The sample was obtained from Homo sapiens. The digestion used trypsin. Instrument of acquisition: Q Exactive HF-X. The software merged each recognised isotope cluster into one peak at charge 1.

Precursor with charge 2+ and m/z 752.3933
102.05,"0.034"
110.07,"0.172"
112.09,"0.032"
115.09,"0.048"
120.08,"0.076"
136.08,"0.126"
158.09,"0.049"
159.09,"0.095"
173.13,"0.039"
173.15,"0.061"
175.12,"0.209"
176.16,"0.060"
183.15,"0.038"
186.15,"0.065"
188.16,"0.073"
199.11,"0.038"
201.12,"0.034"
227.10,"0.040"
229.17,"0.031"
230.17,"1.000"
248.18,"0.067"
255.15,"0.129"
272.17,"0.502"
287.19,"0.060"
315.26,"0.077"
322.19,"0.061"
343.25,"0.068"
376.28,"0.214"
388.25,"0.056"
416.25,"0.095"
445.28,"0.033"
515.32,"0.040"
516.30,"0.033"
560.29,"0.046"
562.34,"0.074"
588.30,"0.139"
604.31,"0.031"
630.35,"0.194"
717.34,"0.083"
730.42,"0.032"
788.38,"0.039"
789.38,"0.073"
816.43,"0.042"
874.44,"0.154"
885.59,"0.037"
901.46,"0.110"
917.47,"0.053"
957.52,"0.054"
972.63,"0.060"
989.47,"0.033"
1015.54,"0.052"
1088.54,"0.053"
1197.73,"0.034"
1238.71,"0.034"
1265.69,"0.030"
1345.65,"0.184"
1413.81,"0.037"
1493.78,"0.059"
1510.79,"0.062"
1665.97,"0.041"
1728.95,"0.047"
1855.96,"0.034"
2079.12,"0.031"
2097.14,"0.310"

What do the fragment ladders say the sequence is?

In neutral form, the 2+ precursor at m/z 752.3933 has a mass of 1502.772 Da.

For the y series, read from the C-terminus and start from water plus a proton (19.018):
y1 175.12: +156.10 = R
y2 272.17: +97.05 = P
y ion 874.44: +602.27 = a stretch that the mass alone does not identify
y ion 989.47: +115.03 = D
y ion 1088.54: +99.07 = V
Difference between MH+ and the last y ion: 415.24 = W with the terminal +229.16

With a proton (1.007) as the starting point, the b ladder from the N-terminus reads:
b1 416.25: +415.24 = W with the terminal +229.16
b2 515.32: +99.07 = V
b3 630.35: +115.03 = D
b4 816.43: +186.08 = W
b5 917.47: +101.04 = T

b 917.47 plus y 272.17 differs from the neutral mass plus two protons by 315.15 = a stretch that the mass alone does not identify

Sequence with mass gaps: [TMT6plex]-WVDWT[315.15 Da]PR.

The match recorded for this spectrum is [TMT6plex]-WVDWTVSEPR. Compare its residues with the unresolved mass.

- VSE: calculated 315.143, observed 315.15
Peptide mass: 1502.772 Da (calculated).

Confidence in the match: 99%
Annotated peaks: 175.12 y1 | 272.17 y2 | 874.44 y7 | 989.47 y8 | 1088.54 y9 | 416.25 b1 | 515.32 b2 | 630.35 b3 | 816.43 b4 | 917.47 b5 | 158.09 y1-NH3 | 255.15 y2-NH3 | 388.25 a1 | 102.05 imm(E) | 112.09 imm(R-NH3) | 159.09 imm(W) | 230.17 intact tag